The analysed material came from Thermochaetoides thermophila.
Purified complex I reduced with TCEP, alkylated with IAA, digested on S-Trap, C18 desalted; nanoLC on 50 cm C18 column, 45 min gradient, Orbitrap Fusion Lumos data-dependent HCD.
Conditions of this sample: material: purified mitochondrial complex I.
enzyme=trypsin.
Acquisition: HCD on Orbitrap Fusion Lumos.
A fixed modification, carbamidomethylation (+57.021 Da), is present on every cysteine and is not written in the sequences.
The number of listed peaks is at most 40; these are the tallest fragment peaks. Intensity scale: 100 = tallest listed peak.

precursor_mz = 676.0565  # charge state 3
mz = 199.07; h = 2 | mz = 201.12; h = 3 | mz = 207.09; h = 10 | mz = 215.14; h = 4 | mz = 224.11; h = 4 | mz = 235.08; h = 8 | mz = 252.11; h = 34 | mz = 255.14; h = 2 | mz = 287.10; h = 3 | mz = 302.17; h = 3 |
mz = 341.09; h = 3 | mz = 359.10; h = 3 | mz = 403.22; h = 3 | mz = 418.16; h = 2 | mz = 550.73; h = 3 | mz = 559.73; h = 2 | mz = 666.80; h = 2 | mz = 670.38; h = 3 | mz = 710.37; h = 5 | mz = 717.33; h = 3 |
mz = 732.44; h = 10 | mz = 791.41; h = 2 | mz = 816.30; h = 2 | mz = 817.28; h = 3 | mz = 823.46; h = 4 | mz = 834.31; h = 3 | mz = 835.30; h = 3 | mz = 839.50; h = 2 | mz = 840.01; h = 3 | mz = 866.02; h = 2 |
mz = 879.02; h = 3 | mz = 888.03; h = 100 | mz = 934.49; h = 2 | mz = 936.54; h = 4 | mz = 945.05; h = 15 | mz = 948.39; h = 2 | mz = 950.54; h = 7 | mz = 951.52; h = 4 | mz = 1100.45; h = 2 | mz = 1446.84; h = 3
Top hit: HNPTIPILLREAQGTIPR - uncertain, 60%
Observed mass: 2025.148 Da
Peaks accounted for:
| m/z | ion |
|---|---|
| 888.03 | y16 2+ |
| 252.11 | b2 |
| 945.05 | y17 2+ |
| 732.44 | y13 2+ |
| 235.08 | b2-NH3 |
| 936.54 | y17-NH3 2+ |
| 215.14 | int(TI) |
| 224.11 | a2 |
| 879.02 | y16-H2O 2+ |
| 840.01 | y15 2+ 13C |
| 1446.84 | y13-NH3 |
| 670.38 | p-NH3 3+ |
| 839.50 | y15 2+ |
| 255.14 | y2-NH3 |